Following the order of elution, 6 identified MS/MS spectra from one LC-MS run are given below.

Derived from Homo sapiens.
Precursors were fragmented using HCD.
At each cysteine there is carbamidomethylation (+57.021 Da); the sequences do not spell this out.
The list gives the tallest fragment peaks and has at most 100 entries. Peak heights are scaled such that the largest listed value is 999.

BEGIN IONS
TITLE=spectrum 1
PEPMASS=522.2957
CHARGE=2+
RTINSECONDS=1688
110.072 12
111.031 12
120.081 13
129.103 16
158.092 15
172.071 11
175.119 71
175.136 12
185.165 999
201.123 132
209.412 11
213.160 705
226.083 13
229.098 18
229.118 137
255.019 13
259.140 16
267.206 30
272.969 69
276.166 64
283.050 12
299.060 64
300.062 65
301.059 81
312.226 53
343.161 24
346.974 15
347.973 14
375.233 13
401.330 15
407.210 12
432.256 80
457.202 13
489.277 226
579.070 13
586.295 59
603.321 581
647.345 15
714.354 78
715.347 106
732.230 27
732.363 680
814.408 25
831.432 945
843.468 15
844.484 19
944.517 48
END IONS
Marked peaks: y1 +R = 175.119 | y2 +T = 276.166 | y3 +V = 375.233 | y4 +G = 432.256 | y5 +G = 489.277 | y6 +N = 603.321 | y7 +E = 732.363 | y8 +V = 831.432 | y9 +L = 944.517 | b2 +VL = 213.160 | b3 +V = 312.226 | y1-NH3 = 158.092 | y2-NH3 = 259.140 | y6-NH3 = 586.295 | y7-H2O = 714.354 | y8-NH3 = 814.408 | y8-H2O 2+ = 407.210 | a2 = 185.165 | internal-NG = 172.071 | internal-VT = 201.123 | internal-VE = 229.118 | internal-VEN = 343.161
Peptide call: VLVENGGVTR
Chance of being right: 99%
Formula: C44H78N14O15
Bond coverage: 9 of 9
Species: Homo sapiens

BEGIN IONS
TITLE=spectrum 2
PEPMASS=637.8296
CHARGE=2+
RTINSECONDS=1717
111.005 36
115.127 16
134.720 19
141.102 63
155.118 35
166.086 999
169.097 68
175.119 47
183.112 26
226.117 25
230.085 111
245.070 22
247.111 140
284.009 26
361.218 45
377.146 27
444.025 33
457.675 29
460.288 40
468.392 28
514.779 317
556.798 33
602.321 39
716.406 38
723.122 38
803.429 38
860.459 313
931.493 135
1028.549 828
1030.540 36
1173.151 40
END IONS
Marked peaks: y1 +R = 175.119 | y3 +SV = 361.218 | y4 +V = 460.288 | y6 +QQ = 716.406 | y8 +GS = 860.459 | y9 +A = 931.493 | y10 +P = 1028.549 | y10 2+ = 514.779 | b2 +VM(ox) = 247.111 | b2-CH4SO = 183.112 | internal-PA-CO = 141.102 | internal-PA = 169.097 | internal-PAG = 226.117
Peptide call: VM(ox)PAGSQQVSVR
Chance of being right: 99%
Formula: C52H91N17O18S
Bond coverage: 7 of 11
Species: Homo sapiens

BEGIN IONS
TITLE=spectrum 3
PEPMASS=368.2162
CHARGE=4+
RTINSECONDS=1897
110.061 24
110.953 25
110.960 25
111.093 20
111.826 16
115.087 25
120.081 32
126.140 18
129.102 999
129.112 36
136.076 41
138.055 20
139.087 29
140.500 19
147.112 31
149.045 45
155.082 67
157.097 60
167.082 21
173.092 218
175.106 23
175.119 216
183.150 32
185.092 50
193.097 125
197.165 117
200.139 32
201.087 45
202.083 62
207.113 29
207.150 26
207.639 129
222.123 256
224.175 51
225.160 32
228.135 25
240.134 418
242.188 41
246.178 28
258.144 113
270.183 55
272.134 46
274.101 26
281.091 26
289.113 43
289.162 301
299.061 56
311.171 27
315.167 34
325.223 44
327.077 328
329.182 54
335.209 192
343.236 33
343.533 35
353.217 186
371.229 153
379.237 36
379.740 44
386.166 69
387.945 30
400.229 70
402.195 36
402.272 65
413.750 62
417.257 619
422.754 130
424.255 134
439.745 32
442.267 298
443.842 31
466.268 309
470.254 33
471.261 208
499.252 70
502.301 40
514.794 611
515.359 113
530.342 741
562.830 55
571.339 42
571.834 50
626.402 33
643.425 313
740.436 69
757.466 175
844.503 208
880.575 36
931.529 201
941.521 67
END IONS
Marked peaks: y1 +R = 175.119 | y2 +N = 289.162 | y3 +K = 417.257 | y4 +L = 530.342 | y5 +L = 643.425 | y6 +N = 757.466 | y6 2+ = 379.237 | y7 +S = 844.503 | y7 2+ = 422.754 | y8 +S = 931.529 | y8 2+ = 466.268 | y9 2+ +P = 514.794 | y9 3+ = 343.533 | y10 2+ +L = 571.339 | b2 +AE = 201.087 | b3 +K = 329.182 | b4 +L = 442.267 | y2-NH3 = 272.134 | y3-NH3 = 400.229 | y5-NH3 = 626.402 | y6-NH3 = 740.436 | y7-H2O 2+ = 413.750 | b3-H2O = 311.171 | b4-H2O = 424.255 | a2 = 173.092 | internal-PS-CO = 157.097 | internal-PS-H2O = 167.082 | internal-PS = 185.092 | internal-NL-CO = 200.139 | internal-SN = 202.083 | internal-NL = 228.135 | internal-EK-H2O = 240.134 | internal-KL = 242.188 | internal-EK = 258.144 | internal-SSN = 289.113 | internal-SNL = 315.167 | internal-EKL-H2O = 353.217 | internal-EKL = 371.229 | internal-PSSN = 386.166 | internal-SSNL = 402.195 | internal-PSSNL = 499.252 | immonium R = 129.112
Peptide call: AEKLPSSNLLKNR
Chance of being right: 99%
Formula: C63H112N20O20
Bond coverage: 11 of 12
Species: Homo sapiens

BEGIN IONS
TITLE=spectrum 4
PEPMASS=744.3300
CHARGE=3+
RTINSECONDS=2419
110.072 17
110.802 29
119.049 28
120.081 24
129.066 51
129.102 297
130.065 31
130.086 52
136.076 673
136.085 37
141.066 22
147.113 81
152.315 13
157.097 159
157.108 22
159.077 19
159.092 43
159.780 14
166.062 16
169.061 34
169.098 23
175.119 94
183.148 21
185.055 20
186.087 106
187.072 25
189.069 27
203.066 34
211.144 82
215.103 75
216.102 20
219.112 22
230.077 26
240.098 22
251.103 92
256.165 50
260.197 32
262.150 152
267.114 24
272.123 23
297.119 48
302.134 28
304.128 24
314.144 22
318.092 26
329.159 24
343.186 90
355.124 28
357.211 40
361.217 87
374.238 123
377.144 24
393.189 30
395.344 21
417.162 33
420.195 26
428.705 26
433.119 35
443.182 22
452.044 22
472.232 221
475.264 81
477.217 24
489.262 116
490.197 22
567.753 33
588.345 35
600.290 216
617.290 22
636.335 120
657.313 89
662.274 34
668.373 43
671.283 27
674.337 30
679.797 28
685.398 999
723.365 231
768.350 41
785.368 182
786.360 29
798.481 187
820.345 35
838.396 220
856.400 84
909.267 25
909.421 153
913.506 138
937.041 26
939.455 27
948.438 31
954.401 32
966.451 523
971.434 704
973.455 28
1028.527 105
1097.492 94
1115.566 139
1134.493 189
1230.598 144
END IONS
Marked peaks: y1 +K = 147.113 | y2 +I = 260.197 | y3 +N = 374.238 | y4 +D = 489.262 | y5 +F = 636.335 | y6 +S = 723.365 | y7 +D = 838.396 | y8 +A = 909.421 | y9 +G = 966.451 | y10 +M = 1097.492 | b2 +RW = 343.186 | b3 +E = 472.232 | b4 +Q = 600.290 | b5 +G = 657.313 | b5 2+ = 329.159 | b6 +Q = 785.368 | b6 2+ = 393.189 | b7 +A = 856.400 | b7 2+ = 428.705 | b8 +D = 971.434 | b9 +Y = 1134.493 | b9 2+ = 567.753 | y1-H2O = 129.102 | y1-NH3 = 130.086 | y3-NH3 = 357.211 | y9-H2O = 948.438 | b6-NH3 = 768.350 | b7-NH3 2+ = 420.195 | b8-NH3 = 954.401 | b8-H2O 2+ = 477.217 | internal-GA = 129.066 | internal-AD-CO = 159.077 | internal-DS-H2O = 185.055 | internal-QG = 186.087 | internal-AD = 187.072 | internal-MG = 189.069 | internal-DS = 203.066 | internal-DN = 230.077 | internal-QGQ = 314.144 | internal-FDN = 377.144 | immonium F = 120.081 | immonium Y = 136.076 | immonium W = 159.092
Peptide call: RWEQGQADYMGADSFDNIK
Chance of being right: 99%
Formula: C96H139N27O33S
Bond coverage: 17 of 18
Species: Homo sapiens

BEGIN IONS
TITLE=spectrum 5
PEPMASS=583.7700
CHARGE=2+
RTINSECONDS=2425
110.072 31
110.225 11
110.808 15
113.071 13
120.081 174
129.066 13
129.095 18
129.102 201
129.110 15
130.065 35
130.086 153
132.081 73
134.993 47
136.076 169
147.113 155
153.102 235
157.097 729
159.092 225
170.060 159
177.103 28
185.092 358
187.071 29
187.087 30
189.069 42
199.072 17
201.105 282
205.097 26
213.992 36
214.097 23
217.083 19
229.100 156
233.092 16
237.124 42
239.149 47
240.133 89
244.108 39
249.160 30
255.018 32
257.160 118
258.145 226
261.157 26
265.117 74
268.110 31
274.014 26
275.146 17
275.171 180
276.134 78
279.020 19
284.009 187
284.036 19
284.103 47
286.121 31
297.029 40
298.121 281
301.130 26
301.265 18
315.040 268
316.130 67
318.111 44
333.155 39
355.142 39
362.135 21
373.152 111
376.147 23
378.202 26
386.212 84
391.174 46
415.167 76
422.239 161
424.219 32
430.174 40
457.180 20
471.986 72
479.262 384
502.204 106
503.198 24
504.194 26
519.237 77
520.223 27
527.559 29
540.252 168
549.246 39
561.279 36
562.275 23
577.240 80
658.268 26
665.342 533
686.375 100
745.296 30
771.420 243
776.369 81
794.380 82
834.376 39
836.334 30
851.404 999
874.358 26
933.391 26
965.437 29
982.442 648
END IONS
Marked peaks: y1 +K = 147.113 | y2 +Q = 275.171 | y3 +F = 422.239 | y4 +G = 479.262 | y5 +W = 665.342 | y6 +E = 794.380 | y7 +G = 851.404 | y8 +M = 982.442 | y9 2+ +P = 540.252 | b2 +SP = 185.092 | b3 +M = 316.130 | b4 +G = 373.152 | b7 +EWG = 745.296 | y1-H2O = 129.102 | y1-NH3 = 130.086 | y2-H2O = 257.160 | y2-NH3 = 258.145 | y6-H2O = 776.369 | y7-NH3 = 834.376 | b3-H2O = 298.121 | b4-H2O = 355.142 | b8-H2O = 874.358 | a2 = 157.097 | internal-GF-CO = 177.103 | internal-GE = 187.071 | internal-MG = 189.069 | internal-PM-CO = 201.105 | internal-GF = 205.097 | internal-PM = 229.100 | internal-WG = 244.108 | internal-FQ = 276.134 | internal-PMG = 286.121 | internal-MGE = 318.111 | internal-GFQ = 333.155 | internal-WGF = 391.174 | internal-PMGE = 415.167 | internal-GEWG = 430.174 | internal-MGEW = 504.194 | internal-WGFQ = 519.237 | internal-EWGF = 520.223 | internal-PMGEWG = 658.268 | immonium F = 120.081 | immonium W = 159.092
Peptide call: SPMGEWGFQK
Chance of being right: 99%
Formula: C53H75N13O15S
Bond coverage: 9 of 9
Species: Homo sapiens

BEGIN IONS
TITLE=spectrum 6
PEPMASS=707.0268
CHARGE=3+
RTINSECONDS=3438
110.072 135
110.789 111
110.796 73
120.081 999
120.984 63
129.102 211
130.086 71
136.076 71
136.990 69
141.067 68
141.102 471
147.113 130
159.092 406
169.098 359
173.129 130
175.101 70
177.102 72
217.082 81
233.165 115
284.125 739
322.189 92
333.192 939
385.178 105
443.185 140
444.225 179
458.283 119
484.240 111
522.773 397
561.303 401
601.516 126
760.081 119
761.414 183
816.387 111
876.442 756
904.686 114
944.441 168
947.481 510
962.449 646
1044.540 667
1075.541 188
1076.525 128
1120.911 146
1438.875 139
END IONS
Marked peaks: y1 +K = 147.113 | y2 +W = 333.192 | y4 +VE = 561.303 | y6 +TV = 761.414 | y7 +D = 876.442 | y8 +A = 947.481 | y9 +P = 1044.540 | y9 2+ = 522.773 | b8 = 962.449 | b9 +L = 1075.541 | y1-H2O = 129.102 | y1-NH3 = 130.086 | y3-H2O = 444.225 | b8-H2O = 944.441 | a2 = 177.102 | internal-PA-CO = 141.102 | internal-PA = 169.098 | internal-DT = 217.082 | internal-PAD = 284.125 | internal-PADTV = 484.240 | immonium H = 110.072 | immonium F = 120.081 | immonium W = 159.092
Peptide call: GFWSHSIFLPADTVVEWK
Chance of being right: 90%
Formula: C103H143N23O26
Bond coverage: 8 of 17
Species: Homo sapiens